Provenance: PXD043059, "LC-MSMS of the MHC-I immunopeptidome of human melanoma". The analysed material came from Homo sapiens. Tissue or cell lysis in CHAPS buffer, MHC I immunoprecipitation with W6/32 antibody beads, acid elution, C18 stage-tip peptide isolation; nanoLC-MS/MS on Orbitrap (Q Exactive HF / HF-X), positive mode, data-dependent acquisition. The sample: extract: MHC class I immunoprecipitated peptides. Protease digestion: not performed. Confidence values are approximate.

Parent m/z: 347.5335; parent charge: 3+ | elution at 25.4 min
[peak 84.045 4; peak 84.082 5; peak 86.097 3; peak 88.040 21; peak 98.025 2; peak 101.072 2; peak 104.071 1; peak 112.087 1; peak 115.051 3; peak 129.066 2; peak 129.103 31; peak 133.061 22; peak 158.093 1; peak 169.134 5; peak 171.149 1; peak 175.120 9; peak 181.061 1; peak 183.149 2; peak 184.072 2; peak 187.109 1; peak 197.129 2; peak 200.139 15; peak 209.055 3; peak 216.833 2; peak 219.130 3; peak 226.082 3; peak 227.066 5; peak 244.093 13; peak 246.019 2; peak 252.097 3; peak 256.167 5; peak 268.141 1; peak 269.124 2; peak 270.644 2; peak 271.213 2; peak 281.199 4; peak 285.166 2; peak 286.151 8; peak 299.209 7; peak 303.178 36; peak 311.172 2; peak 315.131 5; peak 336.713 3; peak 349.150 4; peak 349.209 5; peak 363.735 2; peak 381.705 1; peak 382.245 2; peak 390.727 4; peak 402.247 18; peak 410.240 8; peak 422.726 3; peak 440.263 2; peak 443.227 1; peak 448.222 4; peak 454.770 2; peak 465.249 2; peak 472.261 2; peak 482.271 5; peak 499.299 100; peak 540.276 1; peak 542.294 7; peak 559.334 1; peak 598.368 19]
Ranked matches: {"DQAKVPVQR": "very high"}
Molecular formula: C44H77N15O14; Theoretical neutral mass: 1039.5774 Da; Mass error: +1.2 ppm; Share of listed intensity explained: 68%; Bond coverage: 7 of 8; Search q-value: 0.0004; Protein match: MAGE-like protein 2 (MAGEL2, Q9UJ55); Protein positions: 1035-1043
Peaks accounted for: 499.30 (y4) | 303.18 (y2) | 88.04 (a1) | 598.37 (y5) | 402.25 (y3) | 200.14 (internal AK) | 244.09 (b2) | 175.12 (y1) | 286.15 (y2-NH3) | 299.21 (internal AKV) | 542.29 (b5) | 315.13 (b3) | 84.08 (imm(K-NH3)) | 482.27 (y4-NH3) | 169.13 (internal VP-CO) | 227.07 (b2-NH3) | 84.05 (imm(Q-NH3)) | 226.08 (b2-H2O) | 454.77 (y8-NH3²⁺) | 197.13 (internal VP) | 363.74 (y6²⁺) | 285.17 (y2-H2O) | 311.17 (b6-H2O²⁺) | 101.07 (imm(Q)) | 158.09 (y1-NH3) | 443.23 (b4) | 112.09 (imm(R-NH3))